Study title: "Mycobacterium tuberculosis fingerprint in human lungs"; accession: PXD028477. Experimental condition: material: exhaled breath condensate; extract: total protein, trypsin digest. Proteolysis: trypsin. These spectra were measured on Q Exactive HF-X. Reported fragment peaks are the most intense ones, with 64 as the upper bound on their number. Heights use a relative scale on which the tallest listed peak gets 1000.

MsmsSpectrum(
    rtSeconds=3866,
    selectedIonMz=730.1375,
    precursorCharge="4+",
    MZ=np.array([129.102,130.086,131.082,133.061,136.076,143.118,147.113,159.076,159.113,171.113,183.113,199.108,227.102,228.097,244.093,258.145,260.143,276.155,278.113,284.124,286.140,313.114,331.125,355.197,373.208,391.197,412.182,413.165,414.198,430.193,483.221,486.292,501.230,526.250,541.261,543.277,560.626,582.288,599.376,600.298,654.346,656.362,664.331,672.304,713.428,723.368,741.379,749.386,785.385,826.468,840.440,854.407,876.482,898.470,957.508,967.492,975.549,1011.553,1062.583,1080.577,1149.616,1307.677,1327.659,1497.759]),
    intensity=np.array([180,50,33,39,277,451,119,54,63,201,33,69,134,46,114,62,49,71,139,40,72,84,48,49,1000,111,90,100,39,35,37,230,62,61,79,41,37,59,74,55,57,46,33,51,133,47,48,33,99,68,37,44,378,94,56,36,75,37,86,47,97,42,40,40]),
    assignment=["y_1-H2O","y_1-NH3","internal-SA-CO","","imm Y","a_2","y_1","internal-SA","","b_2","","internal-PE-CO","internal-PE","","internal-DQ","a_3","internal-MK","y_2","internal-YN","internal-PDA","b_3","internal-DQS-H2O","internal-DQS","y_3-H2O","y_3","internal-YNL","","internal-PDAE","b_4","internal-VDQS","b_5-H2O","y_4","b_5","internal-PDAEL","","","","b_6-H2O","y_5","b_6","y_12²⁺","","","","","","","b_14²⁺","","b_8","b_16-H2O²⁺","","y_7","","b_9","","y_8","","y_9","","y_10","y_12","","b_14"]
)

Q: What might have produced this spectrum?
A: AVDQSVLLMKPDAELSASSVYNLLPEK
Est. probability: 0.99
Alternatives: none

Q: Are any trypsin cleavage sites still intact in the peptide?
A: None present.

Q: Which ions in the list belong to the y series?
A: y1, y2, y3, y4, y5, y7, y8, y9, y10 and y12.

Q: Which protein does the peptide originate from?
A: Alpha-2-macroglobulin (A2M, P01023, Homo sapiens), residues 599 to 625.